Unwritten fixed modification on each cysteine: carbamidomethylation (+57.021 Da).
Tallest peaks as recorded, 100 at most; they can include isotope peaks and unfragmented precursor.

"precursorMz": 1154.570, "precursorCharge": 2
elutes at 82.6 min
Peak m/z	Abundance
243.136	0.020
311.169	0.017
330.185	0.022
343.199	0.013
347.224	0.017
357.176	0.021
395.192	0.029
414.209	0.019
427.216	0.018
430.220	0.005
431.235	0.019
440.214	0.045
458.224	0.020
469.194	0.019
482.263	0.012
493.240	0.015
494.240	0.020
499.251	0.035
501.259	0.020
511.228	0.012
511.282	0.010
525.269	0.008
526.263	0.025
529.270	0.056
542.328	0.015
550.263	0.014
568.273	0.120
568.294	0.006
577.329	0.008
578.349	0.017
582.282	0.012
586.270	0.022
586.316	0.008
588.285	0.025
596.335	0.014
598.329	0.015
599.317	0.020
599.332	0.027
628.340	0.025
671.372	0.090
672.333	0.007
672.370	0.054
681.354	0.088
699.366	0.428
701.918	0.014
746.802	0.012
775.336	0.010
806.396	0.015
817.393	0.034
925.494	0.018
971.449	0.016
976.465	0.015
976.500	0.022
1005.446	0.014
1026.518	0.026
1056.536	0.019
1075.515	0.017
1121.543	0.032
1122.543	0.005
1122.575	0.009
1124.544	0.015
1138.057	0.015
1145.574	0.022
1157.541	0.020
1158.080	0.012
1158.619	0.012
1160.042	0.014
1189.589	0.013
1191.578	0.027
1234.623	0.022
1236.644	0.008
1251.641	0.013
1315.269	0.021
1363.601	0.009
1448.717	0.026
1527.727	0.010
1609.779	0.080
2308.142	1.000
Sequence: unassigned

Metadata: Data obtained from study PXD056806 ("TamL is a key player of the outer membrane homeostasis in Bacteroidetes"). The sample comes from Flavobacterium johnsoniae. Protein digestion was performed with trypsin. Analysis was carried out on timsTOF Pro.